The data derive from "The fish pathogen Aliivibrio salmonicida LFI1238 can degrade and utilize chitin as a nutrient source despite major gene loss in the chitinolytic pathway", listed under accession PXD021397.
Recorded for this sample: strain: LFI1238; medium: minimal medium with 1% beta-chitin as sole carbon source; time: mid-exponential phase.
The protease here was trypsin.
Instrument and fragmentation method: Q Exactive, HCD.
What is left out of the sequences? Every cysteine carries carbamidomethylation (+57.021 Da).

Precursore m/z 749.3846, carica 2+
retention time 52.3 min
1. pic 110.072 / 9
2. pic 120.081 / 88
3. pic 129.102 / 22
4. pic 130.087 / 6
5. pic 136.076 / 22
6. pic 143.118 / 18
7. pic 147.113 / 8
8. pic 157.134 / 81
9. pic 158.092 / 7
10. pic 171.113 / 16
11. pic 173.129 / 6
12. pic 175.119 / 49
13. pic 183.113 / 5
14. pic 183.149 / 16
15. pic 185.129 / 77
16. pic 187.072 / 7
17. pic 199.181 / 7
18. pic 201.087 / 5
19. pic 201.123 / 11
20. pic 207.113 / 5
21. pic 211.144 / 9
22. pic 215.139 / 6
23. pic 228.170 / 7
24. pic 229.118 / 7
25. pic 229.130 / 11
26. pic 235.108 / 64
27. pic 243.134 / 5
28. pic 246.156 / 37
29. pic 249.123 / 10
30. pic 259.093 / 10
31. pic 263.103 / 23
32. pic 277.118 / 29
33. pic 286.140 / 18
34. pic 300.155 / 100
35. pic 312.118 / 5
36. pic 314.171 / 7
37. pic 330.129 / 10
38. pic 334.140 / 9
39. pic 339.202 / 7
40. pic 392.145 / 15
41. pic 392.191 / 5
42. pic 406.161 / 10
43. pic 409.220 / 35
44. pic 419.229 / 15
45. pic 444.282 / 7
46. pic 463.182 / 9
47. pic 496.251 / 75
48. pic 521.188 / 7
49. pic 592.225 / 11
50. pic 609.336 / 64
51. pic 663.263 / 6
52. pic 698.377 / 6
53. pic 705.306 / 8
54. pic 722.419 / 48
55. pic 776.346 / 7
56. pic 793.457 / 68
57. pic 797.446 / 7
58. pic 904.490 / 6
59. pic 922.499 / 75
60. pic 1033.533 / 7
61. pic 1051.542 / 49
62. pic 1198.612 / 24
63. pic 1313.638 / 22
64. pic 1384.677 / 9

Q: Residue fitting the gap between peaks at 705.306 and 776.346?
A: The peaks are 71.040 apart, matching alanine (A) with residue mass 71.037.

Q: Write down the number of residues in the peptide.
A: 13 residues in total.

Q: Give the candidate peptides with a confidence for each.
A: LADFEEALLSYAR 0.99

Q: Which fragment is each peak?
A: 120.081 F immonium, 136.076 Y immonium, 157.134 a2+, 158.092 y1-NH3+, 173.129 internal LS-CO, 175.119 y1+, 183.113 internal LS-H2O, 185.129 b2+, 187.072 internal AD, 201.087 internal EA, 201.123 internal LS, 207.113 internal YA-CO, 229.130 y2-NH3+, 235.108 internal YA, 246.156 y2+, 249.123 internal FE-CO, 259.093 internal EE, 263.103 internal DF, 277.118 internal FE, 300.155 b3+, 312.118 internal EEA-H2O, 314.171 internal EAL, 330.129 internal EEA, 334.140 internal ADF, 392.145 internal DFE, 392.191 y3-NH3+, 406.161 internal FEE, 409.220 y3+, 463.182 internal ADFE, 496.251 y4+, 521.188 internal DFEE, 609.336 y5+, 705.306 b6+, 722.419 y6+, 776.346 b7+, 793.457 y7+, 904.490 y8-H2O+, 922.499 y8+, 1033.533 y9-H2O+, 1051.542 y9+, 1198.612 y10+, 1313.638 y11+, 1384.677 y12+

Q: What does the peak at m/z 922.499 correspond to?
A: At m/z 922.499 the ion is y8+, which denotes the last 8 residues (EALLSYAR), charge 1+.

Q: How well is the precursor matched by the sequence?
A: Computed m/z 749.3828, giving +2.4 ppm error.

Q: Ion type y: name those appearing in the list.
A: y1, y2, y3, y4, y5, y6, y7, y8, y9, y10, y11 and y12.